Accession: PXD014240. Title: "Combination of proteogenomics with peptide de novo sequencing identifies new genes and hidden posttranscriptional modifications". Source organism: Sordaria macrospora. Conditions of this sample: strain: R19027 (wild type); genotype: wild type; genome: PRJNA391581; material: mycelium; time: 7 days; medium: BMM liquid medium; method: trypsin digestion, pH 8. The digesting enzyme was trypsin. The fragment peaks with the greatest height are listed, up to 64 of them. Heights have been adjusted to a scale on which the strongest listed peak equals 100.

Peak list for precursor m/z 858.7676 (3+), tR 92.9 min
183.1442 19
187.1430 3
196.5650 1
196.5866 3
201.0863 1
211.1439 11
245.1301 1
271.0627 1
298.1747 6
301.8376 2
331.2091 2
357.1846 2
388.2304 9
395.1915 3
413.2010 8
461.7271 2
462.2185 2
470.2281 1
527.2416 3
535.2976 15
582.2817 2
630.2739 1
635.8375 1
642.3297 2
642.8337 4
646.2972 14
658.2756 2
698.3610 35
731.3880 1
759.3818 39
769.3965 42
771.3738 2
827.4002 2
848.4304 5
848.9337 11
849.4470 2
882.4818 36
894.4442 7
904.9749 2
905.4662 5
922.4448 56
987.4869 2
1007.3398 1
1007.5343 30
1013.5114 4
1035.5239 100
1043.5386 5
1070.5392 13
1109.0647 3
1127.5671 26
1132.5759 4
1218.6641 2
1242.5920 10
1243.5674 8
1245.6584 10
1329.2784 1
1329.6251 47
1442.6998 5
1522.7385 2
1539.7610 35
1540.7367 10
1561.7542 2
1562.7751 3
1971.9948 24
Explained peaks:
331.2091	y3
388.2304	y4
535.2976	y5
698.3610	y6
769.3965	y7
882.4818	y8
1013.5114	y9
1070.5392	y10
1127.5671	y11
1242.5920	y12
1329.6251	y13
1442.6998	y14
1539.7610	y15
357.1846	b3
646.2972	b6
759.3818	b7
922.4448	b8
461.7271	b8^2
1035.5239	b9
1132.5759	b10
1245.6584	b11
1561.7542	b15
1522.7385	y15-NH3
894.4442	b17-H2O^2
731.3880	a7
1007.5343	a9
201.0863	int(AE)
211.1439	int(LP)
245.1301	int(MI)
298.1747	int(PIS)
413.2010	int(PISD)
527.2416	int(PISDGG)
Putative peptide: RAEGTMIYLPISDGGMLAYFGGVR
Confidence: confident
Molecular formula: C115H180N30O33S2
Calculated mass: 2573.2771 Da
Error: +1.5 ppm
Matched intensity: 81%
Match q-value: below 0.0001
From protein: Attractin/MKLN-like beta-propeller domain-containing protein (SMACR_08932, A0A8S8ZS68)
Residues: 220-243
Organism: Sordaria macrospora
Measured neutral mass: 2573.281 Da